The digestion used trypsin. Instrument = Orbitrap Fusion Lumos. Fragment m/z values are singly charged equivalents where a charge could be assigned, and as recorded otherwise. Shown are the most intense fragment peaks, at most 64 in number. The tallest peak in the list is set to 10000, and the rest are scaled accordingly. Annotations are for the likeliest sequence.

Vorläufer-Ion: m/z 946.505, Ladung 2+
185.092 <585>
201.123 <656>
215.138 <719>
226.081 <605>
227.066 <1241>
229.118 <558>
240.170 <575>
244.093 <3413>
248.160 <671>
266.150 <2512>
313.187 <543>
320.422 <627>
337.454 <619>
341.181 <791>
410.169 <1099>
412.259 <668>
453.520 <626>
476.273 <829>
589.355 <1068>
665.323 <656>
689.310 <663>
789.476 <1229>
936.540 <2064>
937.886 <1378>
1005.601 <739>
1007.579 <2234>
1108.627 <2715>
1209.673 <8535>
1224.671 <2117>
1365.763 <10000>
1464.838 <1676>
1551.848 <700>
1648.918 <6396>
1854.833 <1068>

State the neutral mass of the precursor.
1890.995 Da, from (m/z − 1.00728) × 2.

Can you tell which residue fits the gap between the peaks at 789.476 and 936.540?
The interval measures 147.064 and matches phenylalanine (F), residue mass 147.068.

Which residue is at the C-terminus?
Lysine, symbol K.

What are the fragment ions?
y4 = 476.273 | y5 +L = 589.355 | y7 +SI = 789.476 | y8 +F = 936.540 | y9 +A = 1007.579 | y10 +T = 1108.627 | y11 +T = 1209.673 | y13 +GV = 1365.763 | y14 +V = 1464.838 | y16 +PS = 1648.918 | b2 +DQ = 244.093 | b2-H2O = 226.081 | b2-NH3 = 227.066 | b4-H2O = 410.169 | b7-H2O = 665.323 | int PS = 185.092 | int VT = 201.123 | int TL = 215.138 | int LD = 229.118 | int PSVG = 341.181

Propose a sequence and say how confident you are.
DQPSVGVTTAFSILDTLK - high, 99%

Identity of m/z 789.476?
m/z 789.476 is labelled y7, which refers to the last 7 residues (SILDTLK), charge 1+.

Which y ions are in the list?
y4, y5, y7, y8, y9, y10, y11, y13, y14 and y16.